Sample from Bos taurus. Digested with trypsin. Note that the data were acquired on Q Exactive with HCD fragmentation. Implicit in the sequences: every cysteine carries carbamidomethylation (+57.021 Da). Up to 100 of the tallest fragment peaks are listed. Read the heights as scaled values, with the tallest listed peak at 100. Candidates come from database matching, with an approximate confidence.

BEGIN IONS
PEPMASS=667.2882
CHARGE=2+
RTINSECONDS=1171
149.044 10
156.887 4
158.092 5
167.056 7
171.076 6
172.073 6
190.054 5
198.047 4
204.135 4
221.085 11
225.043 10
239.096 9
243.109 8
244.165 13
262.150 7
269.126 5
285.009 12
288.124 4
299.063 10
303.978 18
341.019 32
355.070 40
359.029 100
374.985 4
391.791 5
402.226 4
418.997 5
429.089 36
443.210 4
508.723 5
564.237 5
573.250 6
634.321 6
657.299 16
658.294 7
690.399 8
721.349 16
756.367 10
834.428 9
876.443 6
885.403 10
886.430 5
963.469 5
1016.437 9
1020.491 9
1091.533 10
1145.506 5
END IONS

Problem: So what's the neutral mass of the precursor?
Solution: Taking the proton mass 1.00728 off the m/z and then multiplying by 2 gives 1332.562 Da.

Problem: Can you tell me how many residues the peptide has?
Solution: Residue count: 11.

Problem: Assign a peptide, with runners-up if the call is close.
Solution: STEMEVHEESR
How sure: almost certain

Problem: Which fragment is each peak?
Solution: 262.150 -> y2 | 657.299 -> y5 | 756.367 -> y6 | 885.403 -> y7 | 443.210 -> y7^2+ | 1016.437 -> y8 | 508.723 -> y8^2+ | 1145.506 -> y9 | 573.250 -> y9^2+ | 158.092 -> y1-NH3 | 564.237 -> y9-H2O^2+ | 171.076 -> b2-H2O | 658.294 -> p-H2O^2+

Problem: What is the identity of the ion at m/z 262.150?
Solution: m/z 262.150 is y2: the last 2 residues (SR), charge 1+.

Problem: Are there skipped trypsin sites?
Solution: No, none.